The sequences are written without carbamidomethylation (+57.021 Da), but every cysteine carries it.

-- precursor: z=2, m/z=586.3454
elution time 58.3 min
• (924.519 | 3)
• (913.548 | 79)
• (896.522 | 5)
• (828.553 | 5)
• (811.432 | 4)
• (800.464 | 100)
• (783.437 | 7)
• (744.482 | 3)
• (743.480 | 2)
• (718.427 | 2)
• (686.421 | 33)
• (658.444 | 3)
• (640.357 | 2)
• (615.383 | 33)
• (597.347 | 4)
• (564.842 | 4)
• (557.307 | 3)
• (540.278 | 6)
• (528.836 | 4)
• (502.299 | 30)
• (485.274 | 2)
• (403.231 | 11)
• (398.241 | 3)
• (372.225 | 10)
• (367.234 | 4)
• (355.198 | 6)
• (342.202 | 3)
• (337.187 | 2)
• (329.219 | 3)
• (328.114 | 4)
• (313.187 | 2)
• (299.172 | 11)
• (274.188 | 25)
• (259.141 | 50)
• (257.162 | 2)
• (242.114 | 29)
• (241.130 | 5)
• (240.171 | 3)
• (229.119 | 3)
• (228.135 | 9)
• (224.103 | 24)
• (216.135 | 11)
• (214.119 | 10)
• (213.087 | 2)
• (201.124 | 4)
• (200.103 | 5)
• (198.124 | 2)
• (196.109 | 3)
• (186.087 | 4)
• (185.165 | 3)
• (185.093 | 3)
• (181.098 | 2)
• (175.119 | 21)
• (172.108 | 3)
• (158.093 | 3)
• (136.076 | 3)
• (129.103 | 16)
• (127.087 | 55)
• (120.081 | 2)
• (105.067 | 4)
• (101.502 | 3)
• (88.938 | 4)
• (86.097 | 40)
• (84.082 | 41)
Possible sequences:
  SK[Carbamyl]INAIVEVR 0.90
Modifications: carbamylation on K2
Formula: C50H90N16O16
Cleavages seen: 8 of 9
Protein: Small ribosomal subunit protein eS1 (rps3ae, Q6LZG0)
Taxon: Methanococcus maripaludis
Neutral mass: 1170.676 Da
Ions assigned: y7 at 800.464, y8 at 913.548, b2 at 259.141, imm(L/I) at 86.097, y5 at 615.383, y6 at 686.421, y4 at 502.299, b2-NH3 at 242.114, y2 at 274.188, y1 at 175.119, int. INA at 299.172, y3 at 403.231, b3 at 372.225, int. IN at 228.135, y7-NH3 at 783.437, b3-NH3 at 355.198, b5-NH3 at 540.278, y8-NH3 at 896.522, b2-H2O at 241.130, int. VE-CO at 201.124, int. NA at 186.087, y1-NH3 at 158.093, int. VE at 229.119, int. IVE at 342.202, b5 at 557.307, int. NAIV at 398.241, y2-NH3 at 257.162, y4-NH3 at 485.274

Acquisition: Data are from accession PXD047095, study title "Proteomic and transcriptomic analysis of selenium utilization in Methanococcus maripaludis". The biological material was derived from Methanococcus maripaludis. Conditions of this sample: strain: JJ (DSM 2067); genome: CP026606; material: cells; medium: McSe medium. Protease: trypsin. The measurements used Q Exactive as the mass spectrometer and HCD for fragmentation.